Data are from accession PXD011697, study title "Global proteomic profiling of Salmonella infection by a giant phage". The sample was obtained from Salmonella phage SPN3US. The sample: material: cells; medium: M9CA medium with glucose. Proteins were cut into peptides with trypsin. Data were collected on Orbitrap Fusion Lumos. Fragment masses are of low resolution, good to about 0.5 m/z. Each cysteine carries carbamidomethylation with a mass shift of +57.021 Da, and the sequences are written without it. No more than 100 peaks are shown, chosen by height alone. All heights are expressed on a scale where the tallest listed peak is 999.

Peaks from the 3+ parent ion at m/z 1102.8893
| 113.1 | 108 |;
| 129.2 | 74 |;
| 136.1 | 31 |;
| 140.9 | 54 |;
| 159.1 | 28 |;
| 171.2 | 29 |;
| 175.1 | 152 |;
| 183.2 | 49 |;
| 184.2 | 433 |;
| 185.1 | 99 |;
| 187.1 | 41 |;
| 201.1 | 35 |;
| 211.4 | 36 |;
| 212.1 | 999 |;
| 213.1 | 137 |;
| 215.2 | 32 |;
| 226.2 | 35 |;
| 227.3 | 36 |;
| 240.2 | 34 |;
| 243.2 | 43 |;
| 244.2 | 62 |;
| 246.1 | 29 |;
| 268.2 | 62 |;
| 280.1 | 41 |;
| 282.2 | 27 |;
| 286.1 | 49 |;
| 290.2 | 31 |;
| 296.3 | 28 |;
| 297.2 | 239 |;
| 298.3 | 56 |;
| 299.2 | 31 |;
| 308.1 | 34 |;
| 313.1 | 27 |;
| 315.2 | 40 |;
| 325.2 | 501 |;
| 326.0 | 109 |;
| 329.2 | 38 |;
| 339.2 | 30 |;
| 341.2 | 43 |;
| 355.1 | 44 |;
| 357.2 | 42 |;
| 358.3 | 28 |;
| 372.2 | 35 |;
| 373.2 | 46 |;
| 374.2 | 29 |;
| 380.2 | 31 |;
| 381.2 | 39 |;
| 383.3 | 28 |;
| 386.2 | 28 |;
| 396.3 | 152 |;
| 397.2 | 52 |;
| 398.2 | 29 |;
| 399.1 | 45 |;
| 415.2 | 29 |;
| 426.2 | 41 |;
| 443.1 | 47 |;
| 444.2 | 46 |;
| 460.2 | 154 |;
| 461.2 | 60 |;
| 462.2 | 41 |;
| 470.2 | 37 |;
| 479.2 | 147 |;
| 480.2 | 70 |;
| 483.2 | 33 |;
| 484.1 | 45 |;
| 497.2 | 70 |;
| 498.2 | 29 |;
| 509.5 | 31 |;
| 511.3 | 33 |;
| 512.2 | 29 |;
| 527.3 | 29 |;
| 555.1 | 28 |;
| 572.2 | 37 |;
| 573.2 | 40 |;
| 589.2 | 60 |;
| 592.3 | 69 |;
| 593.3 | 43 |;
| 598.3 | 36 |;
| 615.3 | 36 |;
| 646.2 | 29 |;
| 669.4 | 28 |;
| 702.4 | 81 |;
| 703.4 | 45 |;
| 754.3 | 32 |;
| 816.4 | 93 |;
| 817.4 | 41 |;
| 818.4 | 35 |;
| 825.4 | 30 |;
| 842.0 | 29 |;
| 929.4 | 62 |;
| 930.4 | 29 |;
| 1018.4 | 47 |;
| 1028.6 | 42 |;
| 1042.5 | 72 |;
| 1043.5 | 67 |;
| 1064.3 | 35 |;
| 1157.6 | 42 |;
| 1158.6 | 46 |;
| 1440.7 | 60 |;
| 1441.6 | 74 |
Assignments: y1 +R 175.1, y2 +D 290.2, y4 +GL 460.2, y5 +E 589.2, y6 +L 702.4, y7 +N 816.4, y8 +L 929.4, y9 +L 1042.5, y10 +D 1157.6, y13 +PAD 1440.7, y15++ +NK 842.0, b1 +[Delta:H(2)C(2)]-N 140.9, b2 +A 212.1, b3 +L 325.2, b4 +A 396.3, b5 +T 497.2, y3-NH3 386.2, y4-NH3 443.1, y5-NH3 572.2, b3-NH3 308.1, b5-H2O 479.2, b6-H2O 592.3, a1 113.1, a2 184.2, a3 297.2, b4 13C 397.2, y4 13C 461.2, b5 13C 498.2, y6 13C 703.4, y7 13C 817.4, y8 13C 930.4
What it could be:
1. [Delta:H(2)C(2)]-NALATLAQDQEASLGDNKPADDLLNLEGLDR (prob. 90%)
Modifications: an acetaldehyde adduct on the N-terminus
Calculated mass: 3305.6375 Da
Intensity explained: 58%
Bond coverage: 16 of 30
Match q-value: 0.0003
Observed mass: 3305.646 Da